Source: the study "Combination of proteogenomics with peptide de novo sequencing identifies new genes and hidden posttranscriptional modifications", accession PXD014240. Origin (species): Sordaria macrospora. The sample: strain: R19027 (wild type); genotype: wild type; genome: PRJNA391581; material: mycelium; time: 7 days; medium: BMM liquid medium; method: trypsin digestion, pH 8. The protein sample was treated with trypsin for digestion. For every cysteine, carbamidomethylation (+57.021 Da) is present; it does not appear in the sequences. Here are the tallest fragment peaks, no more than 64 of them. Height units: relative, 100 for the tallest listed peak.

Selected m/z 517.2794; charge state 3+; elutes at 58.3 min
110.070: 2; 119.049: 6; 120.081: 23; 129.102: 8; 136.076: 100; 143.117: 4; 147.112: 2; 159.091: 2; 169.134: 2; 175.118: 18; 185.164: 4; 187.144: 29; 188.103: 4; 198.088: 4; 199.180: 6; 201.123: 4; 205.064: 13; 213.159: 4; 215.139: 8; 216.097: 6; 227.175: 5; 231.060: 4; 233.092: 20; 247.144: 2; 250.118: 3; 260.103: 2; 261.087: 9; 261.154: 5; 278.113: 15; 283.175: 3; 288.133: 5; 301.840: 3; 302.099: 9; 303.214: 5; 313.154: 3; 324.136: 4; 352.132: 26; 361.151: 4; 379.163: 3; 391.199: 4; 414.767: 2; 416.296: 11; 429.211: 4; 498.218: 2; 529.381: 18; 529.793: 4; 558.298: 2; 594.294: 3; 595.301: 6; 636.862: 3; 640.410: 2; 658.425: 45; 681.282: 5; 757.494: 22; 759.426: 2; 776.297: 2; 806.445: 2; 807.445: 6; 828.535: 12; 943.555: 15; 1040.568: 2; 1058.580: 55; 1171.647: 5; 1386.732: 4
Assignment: YNTIDDAVELLKR (prob. 99%)
Modifications: none
Elemental formula: C68H112N18O23
Precursor mass error: +1.0 ppm
Intensity explained: 70%
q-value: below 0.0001
Source protein: Deacetylase sirtuin-type domain-containing protein (SMACR_03384, A0A8S8ZTX5)
Location: 209-221
Species: Sordaria macrospora
Precursor neutral mass: 1548.816 Da
Stretches of unproven order: Y1-N2
Annotated peaks: 175.118: y1, 303.214: y2, 416.296: y3, 529.381: y4, 658.425: y5, 757.494: y6, 828.535: y7, 414.767: y7^2, 943.555: y8, 1058.580: y9, 529.793: y9^2, 1171.647: y10, 636.862: y11^2, 278.113: b2, 379.163: b3, 640.410: y5-H2O, 1040.568: y9-H2O, 260.103: b2-H2O, 261.087: b2-NH3, 361.151: b3-H2O, 776.297: b7-NH3, 250.118: a2, 187.144: int. TI-CO, 188.103: int. NT-CO, 198.088: int. NT-H2O, 199.180: int. LL-CO, 215.139: int. TI, 216.097: int. NT, 227.175: int. LL, 231.060: int. DD, 302.099: int. DDA, 136.076: immonium Y